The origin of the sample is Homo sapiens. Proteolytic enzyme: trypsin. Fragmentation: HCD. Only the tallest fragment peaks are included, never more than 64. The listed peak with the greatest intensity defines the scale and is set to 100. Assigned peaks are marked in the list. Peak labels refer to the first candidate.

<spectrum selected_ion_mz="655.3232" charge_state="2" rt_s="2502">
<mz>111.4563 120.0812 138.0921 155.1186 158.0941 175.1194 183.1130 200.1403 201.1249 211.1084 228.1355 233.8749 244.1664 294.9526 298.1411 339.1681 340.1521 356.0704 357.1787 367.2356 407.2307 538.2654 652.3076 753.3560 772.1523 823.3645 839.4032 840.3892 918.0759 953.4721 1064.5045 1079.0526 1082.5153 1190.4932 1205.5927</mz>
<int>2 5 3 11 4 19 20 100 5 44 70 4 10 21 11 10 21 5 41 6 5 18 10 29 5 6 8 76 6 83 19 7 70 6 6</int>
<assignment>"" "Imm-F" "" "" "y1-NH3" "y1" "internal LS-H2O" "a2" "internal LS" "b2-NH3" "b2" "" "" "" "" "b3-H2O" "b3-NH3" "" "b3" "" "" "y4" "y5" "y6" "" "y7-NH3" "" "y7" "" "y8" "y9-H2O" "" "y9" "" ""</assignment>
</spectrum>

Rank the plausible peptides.
NLELSTNSFQ(+0.98)R [98%]

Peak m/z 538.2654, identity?
m/z: 538.2654 | Ion: y4 | Description: the last 4 residues (SFQR), charge 1+

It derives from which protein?
Lebercilin (LCA5, Q86VQ0), residues 245 to 255.

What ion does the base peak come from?
What appears at m/z 200.1403 is a2, namely the first 2 residues (NL), charge 1+, minus CO.